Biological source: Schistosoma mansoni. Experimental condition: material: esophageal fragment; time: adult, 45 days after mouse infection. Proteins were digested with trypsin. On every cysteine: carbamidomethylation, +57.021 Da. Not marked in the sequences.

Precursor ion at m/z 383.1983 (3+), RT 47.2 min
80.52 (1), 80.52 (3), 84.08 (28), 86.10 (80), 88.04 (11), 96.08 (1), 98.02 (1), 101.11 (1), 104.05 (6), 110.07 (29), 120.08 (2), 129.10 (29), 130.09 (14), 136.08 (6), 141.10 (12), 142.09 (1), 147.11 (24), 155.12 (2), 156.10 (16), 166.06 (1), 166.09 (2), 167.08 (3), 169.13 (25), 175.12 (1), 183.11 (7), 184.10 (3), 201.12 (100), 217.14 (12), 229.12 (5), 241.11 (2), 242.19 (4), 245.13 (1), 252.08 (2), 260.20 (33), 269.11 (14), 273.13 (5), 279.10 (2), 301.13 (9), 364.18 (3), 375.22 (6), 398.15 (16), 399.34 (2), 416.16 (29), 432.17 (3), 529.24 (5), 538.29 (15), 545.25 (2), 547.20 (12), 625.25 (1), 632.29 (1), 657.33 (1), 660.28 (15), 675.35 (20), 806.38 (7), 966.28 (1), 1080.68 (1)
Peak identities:
mz,ion
147.11,y1 +K
260.20,y2 +L
375.22,y3 +D
538.29,y4 +Y
675.35,y5 +H
806.38,y6 +M
229.12,b2 +DI
129.10,y1-H2O
130.09,y1-NH3
242.19,y2-H2O
657.33,y5-H2O
88.04,a1
201.12,a2
217.14,int(LM-CO)
241.11,int(MH-CO)
245.13,int(LM)
269.11,int(MH)
273.13,int(HY-CO)
279.10,int(YD)
301.13,int(HY)
416.16,int(HYD)
432.17,int(MHY)
529.24,int(HYDL)
545.25,int(LMHY)
547.20,int(MHYD)
84.08,imm. K-NH3
86.10,imm. L/I
101.11,imm. K
104.05,imm. M
110.07,imm. H
136.08,imm. Y
Assignment: DILMHYDLK
Est. probability: 99%
Competing matches: none in contention
Matched intensity: 81%; Species: Schistosoma mansoni; Order not shown by the fragments: D1-I2